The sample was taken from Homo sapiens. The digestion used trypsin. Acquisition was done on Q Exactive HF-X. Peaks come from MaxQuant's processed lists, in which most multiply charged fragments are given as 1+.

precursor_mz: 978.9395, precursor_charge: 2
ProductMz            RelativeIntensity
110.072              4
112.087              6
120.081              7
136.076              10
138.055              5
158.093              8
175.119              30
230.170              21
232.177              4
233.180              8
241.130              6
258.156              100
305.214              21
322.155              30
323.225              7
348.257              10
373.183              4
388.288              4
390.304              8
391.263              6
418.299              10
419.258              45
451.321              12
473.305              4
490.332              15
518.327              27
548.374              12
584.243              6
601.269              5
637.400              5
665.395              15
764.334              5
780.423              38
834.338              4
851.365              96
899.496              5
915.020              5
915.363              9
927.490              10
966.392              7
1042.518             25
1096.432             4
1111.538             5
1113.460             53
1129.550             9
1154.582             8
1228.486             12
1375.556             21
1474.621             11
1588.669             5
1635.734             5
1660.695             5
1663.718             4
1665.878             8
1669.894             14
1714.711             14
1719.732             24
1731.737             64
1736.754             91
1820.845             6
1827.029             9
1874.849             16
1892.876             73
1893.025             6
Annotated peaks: 175.119: y1 +R, 322.155: y2 +M(+15.99), 915.363: y7, 419.258: b1 +(+304.21)-N, 518.327: b2 +V, 665.395: b3 +F, 780.423: b4 +D, 927.490: b5 +F, 1042.518: b6 +D, 1129.550: b7 +S, 1635.734: b11, 158.093: y1-NH3, 258.156: y2-CH4SO, 373.183: y3-CH4SO, 601.269: y5-CH4SO, 764.334: y6-CH4SO, 851.365: y7-CH4SO, 966.392: y8-CH4SO, 1113.460: y9-CH4SO, 1228.486: y10-CH4SO, 1375.556: y11-CH4SO, 1474.621: y12-CH4SO, 1111.538: b7-H2O, 391.263: a1, 490.332: a2, 637.400: a3, 899.496: a5, 112.087: immonium R-NH3, 120.081: immonium F, 136.076: immonium Y, 305.214: whole tag
Putative peptide: (+304.21)-NVFDFDSYNNDM(+15.99)R
Chance of being right: 0.99
Theoretical neutral mass: 1955.8644 Da | Precursor error: +0.0 ppm | Matched intensity: 57% | Cleavages seen: 9 of 12 | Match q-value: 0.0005 | Organism: Homo sapiens | Measured neutral mass: 1955.864 Da | Order not shown by the fragments: Y8-D11